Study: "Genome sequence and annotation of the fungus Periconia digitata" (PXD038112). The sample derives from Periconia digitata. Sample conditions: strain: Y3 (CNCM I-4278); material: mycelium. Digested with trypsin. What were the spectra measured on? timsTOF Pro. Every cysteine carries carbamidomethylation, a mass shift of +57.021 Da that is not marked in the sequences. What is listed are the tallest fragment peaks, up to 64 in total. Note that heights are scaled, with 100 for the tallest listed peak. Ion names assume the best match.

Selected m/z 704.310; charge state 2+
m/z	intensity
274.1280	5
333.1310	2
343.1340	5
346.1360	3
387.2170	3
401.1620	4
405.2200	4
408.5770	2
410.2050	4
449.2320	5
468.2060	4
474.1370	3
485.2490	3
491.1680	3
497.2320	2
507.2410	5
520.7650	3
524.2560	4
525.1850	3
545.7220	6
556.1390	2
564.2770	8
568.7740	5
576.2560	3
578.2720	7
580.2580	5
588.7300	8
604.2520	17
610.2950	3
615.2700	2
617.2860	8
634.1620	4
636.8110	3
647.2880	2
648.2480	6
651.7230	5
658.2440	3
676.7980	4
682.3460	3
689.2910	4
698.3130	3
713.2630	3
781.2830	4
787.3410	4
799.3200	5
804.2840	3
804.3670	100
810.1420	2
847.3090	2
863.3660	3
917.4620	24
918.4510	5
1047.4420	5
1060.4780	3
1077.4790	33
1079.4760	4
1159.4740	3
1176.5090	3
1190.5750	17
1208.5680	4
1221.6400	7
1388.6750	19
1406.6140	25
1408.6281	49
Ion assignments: 449.23 = y_4; 578.27 = y_5 +E; 804.37 = y_7 +PE; 917.46 = y_8 +L; 1077.48 = y_9 +C; 1190.58 = y_10 +I; 491.17 = b_4; 604.25 = b_5 +L; 787.34 = y_7-NH3; 576.26 = a_5
Assignment: GCICLPEETSNK
ID confidence: 0.99
Could also be: nothing close
Modifications: only the fixed ones
Molecular formula: C56H94N16O22S2
Theoretical neutral mass: 1406.6170 Da
Explained intensity: 42%
Bonds covered: 6 of 11
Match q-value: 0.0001
Protein match: eIF-2-alpha kinase activator GCN1 (PDIGIT_LOCUS8385, A0A9W4UG04)
Position in protein: 669-680
Termini: one end was not made by the enzyme